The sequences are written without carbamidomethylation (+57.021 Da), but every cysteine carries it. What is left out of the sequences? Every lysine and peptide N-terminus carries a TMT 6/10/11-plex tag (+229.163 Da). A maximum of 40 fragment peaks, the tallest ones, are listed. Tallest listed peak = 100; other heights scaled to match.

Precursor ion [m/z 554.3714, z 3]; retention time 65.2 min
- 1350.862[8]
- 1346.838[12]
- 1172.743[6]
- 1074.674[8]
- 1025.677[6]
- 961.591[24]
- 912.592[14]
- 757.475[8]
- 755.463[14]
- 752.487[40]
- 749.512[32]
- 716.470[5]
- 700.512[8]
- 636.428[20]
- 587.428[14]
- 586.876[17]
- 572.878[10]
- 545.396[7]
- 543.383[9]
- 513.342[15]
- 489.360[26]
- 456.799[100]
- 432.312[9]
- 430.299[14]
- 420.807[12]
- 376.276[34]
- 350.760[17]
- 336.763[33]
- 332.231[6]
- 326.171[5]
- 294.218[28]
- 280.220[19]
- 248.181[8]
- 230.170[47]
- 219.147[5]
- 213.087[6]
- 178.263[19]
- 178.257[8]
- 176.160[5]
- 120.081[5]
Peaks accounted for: 120.081 is F immonium, 213.087 is int(PD), 230.170 is intact tag, 294.218 is b1++, 326.171 is int(LPD), 350.760 is b2++, 376.276 is y1+, 456.799 is b4++, 489.360 is y2+, 513.342 is b5++, 586.876 is b6++, 587.428 is b1+, 636.428 is y3+, 700.512 is b2+, 749.512 is y4+, 912.592 is b4+, 961.591 is y6+, 1025.677 is b5+, 1074.674 is y7+, 1172.743 is b6+
Possible sequences:
1) KLPDLFIK - 0.99
Modifications: only the fixed ones
Precursor error: +1.7 ppm
Share of listed intensity explained: 63%
Protein match: Laminin subunit alpha-3 isoform X2 (Lama3, A0A9J7GQA8)
Location: 2343-2350
Observed mass: 1660.092 Da
Order not shown by the fragments: P3-D4

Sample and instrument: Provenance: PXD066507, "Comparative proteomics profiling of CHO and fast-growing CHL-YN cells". organism=Cricetulus griseus. Recorded for this sample: tmt channels: CHO-K1-IgG cells, CHL-YN-IgG cells, lung tissue (triplicates); fraction: 23. The sample was digested using trypsin. Peptides were fragmented with HCD and the spectra were recorded on Orbitrap Fusion Lumos.